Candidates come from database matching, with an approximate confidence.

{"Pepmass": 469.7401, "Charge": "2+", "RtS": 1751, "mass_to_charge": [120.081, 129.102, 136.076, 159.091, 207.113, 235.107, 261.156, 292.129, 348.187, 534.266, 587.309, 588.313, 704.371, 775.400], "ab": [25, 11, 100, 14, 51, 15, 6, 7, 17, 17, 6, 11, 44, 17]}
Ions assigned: y2 at 261.156 | y3 at 348.187 | y4 at 534.266 | y6 at 704.371 | y7 at 775.400 | b2 at 235.107 | b3 at 292.129 | y1-H2O at 129.102 | a2 at 207.113 | Imm-Y at 136.076 | Imm-W at 159.091
Possible sequences: {"YAGLWSNK": "confident"}
PTMs: none
Molecular formula: C44H63N11O12
Calculated mass: 937.4658 Da
Error: -0.1 ppm
Backbone bonds with an ion: 6 of 7
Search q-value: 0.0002
Measured neutral mass: 937.466 Da

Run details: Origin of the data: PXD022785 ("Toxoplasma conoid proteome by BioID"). Taxonomy: Toxoplasma gondii RH. Digestion of the proteins employed trypsin. These spectra were measured on Q Exactive.